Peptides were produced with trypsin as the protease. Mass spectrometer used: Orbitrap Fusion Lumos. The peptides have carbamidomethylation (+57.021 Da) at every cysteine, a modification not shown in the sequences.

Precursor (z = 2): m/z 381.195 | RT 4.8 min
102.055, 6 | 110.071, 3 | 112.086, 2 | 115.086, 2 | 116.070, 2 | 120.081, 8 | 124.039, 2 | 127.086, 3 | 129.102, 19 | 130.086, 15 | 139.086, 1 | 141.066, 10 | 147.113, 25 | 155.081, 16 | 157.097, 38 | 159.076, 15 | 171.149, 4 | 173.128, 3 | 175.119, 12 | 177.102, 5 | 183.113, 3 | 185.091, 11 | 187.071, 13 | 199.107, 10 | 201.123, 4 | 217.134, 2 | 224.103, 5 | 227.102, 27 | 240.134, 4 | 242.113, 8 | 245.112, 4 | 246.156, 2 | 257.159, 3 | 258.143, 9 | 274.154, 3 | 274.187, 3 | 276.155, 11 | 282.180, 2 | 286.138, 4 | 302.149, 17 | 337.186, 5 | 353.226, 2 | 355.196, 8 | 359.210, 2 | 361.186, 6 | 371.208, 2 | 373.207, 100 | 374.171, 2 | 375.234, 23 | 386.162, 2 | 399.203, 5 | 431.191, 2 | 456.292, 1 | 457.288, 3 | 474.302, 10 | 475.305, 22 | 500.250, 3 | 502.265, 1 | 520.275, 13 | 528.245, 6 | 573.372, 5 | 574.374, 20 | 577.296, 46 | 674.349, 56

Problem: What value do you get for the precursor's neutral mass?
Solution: Neutral mass = 2 × (m/z − 1.00728) = 760.375 Da.

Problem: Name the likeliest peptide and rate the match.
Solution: SPGFPEK 99%

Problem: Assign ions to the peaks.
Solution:
immonium E: 102.055
immonium F: 120.081
int PG-CO: 127.086
y1-H2O: 129.102
y1-NH3: 130.086
y1: 147.113
int PG: 155.081
a2: 157.097
b2: 185.091
int PE-CO: 199.107
b3-H2O: 224.103
int PE: 227.102
b3: 242.113
y2-H2O: 258.143
y2: 276.155
int PGF: 302.149
y3-H2O: 355.196
y3: 373.207
int FPE: 374.171
int PGFP: 399.203
int GFPE: 431.191
y4-H2O: 502.265
y4: 520.275
int PGFPE: 528.245
y5: 577.296
y6: 674.349

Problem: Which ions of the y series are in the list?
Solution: y1, y2, y3, y4, y5 and y6.